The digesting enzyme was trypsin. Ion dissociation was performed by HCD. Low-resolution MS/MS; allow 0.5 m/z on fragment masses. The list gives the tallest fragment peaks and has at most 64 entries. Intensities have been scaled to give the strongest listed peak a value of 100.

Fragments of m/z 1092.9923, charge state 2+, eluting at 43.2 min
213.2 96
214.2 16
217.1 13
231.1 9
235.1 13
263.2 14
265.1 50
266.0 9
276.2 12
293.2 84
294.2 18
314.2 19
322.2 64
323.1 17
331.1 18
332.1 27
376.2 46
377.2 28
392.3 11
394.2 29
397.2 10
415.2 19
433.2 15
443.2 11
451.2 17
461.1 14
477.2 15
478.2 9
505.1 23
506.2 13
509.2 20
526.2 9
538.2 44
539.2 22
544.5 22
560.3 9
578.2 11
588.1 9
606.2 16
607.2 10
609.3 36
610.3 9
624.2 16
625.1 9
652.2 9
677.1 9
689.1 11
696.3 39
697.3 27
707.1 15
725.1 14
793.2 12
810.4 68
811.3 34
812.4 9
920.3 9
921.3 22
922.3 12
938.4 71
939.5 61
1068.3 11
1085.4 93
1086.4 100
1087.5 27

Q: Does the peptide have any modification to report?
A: No.

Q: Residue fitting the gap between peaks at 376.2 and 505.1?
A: The spacing of 128.9 matches glutamate (E), whose residue mass is 129.0.

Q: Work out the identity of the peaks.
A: 322.2 (y2) | 451.2 (y3) | 538.2 (y4) | 609.3 (y5) | 696.3 (y6) | 810.4 (y7) | 938.4 (y8) | 1085.4 (y9) | 213.2 (b2) | 376.2 (b3) | 505.1 (b4) | 606.2 (b5) | 433.2 (y3-H2O) | 477.2 (a4) | 610.3 (y5 13C) | 811.3 (y7 13C)

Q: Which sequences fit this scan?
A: LVYETDDTYFQNSASEFR
Confidence: 0.99

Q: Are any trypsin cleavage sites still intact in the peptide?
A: No, none.

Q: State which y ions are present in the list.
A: y2, y3, y4, y5, y6, y7, y8 and y9.

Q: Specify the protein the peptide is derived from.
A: Bifunctional homocysteine S-methyltransferase/5,10-methylenetetrahydrofolate reductase (yitJ, O06745), residues 238 to 255.

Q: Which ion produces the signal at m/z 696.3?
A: The signal at m/z 696.3 corresponds to y6, namely the last 6 residues (SASEFR), charge 1+.